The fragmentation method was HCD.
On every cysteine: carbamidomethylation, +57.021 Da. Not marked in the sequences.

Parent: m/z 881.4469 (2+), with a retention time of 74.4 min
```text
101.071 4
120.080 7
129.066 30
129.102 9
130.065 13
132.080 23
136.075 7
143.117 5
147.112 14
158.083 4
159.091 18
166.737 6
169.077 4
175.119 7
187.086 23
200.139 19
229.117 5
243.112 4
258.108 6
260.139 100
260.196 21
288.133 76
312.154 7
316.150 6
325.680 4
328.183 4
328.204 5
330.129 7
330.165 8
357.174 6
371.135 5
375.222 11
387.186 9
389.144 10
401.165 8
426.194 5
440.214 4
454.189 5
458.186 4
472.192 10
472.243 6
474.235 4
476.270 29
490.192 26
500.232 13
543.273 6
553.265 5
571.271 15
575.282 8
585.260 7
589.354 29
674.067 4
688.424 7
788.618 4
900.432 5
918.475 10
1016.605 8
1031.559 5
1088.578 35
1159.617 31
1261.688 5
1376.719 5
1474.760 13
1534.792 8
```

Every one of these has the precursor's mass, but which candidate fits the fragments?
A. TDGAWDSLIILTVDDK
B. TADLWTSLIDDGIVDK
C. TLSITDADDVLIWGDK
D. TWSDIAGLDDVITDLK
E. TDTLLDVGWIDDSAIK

D, namely TWSDIAGLDDVITDLK. Count the b and y ions that match: 1 for A, 2 for B, 1 for C, 13 for D and 2 for E.

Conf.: 0.99
Ion assignments:
101.071: AG-CO internal
129.066: AG internal
129.102: y(1)-H2O
147.112: y(1)
159.091: imm(W)
229.117: DI internal
260.139: a(2)
260.196: y(2)
288.133: b(2)
312.154: ITD-H2O internal
316.150: SDI internal
330.129: DDV internal
330.165: ITD internal
357.174: DIAG internal
371.135: WSD-H2O internal
375.222: y(3)
387.186: SDIA internal
389.144: WSD internal
401.165: GLDD internal
476.270: y(4)
490.192: b(4)
585.260: b(5)-H2O
589.354: y(5)
688.424: y(6)
918.475: y(8)
1031.559: y(9)
1088.578: y(10)
1159.617: y(11)
1474.760: y(14)